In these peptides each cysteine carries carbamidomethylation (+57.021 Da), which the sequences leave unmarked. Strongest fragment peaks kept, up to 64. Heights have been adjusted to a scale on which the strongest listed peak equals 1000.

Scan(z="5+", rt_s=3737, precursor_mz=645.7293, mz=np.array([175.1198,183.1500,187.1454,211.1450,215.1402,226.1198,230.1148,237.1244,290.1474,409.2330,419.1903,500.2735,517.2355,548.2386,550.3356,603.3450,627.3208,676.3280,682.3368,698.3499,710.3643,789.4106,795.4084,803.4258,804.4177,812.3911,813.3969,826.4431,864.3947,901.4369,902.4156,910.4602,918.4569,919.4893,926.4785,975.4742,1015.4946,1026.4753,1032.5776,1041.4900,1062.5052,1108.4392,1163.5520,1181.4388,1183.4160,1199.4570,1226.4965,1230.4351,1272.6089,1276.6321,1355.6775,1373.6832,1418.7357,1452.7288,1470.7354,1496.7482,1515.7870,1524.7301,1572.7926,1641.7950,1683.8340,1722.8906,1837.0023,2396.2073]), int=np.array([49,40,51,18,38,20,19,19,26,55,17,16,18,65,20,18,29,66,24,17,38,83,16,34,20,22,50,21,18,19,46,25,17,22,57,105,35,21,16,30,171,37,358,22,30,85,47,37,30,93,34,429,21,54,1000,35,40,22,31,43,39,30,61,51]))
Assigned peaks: y1 +R = 175.1198; y2 +D = 290.1474; y3 +E = 419.1903; y4 +E = 548.2386; y5 +K = 676.3280; y6 +L = 789.4106; y7 +E = 918.4569; y8 +G = 975.4742; y9 +S = 1062.5052; y10 +T = 1163.5520; y11 +I = 1276.6321; y12 +P = 1373.6832; y13 +P = 1470.7354; y21 = 2396.2073; b2 +LT = 215.1402; b14 = 1641.7950; b16^2 +LP = 926.4785; y7-17 = 901.4369; y12-18 = 1355.6775; y13-18 = 1452.7288; y26-18^2 = 1496.7482; b7-17 = 812.3911; a2 = 187.1454; PI-28 internal = 183.1500; PI internal = 211.1450; TQ internal = 230.1148; KEEL internal = 500.2735
Candidate peptides:
* LTQDENKPIDTKEELPPITSGELKEEDR - almost certain, 99%
Modified residues: none
Chemical formula: C137H226N36O53
Calculated mass: 3223.6096 Da
Mass error: +0.2 ppm
Explained intensity: 72%
Cleavages seen: 16 of 27
From protein: Radial spoke head protein 9 homolog (g.28612, A0A1B6FI50)

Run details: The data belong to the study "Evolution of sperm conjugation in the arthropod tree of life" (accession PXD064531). Conditions of this sample: organism: Cuerna striata; material: spermatostyles (pooled from several males); extract: SDS-PAGE gel slice, in-gel tryptic digest; fraction: gel slice 3. The enzyme used for digestion was trypsin. Source instrument: Orbitrap Fusion Lumos.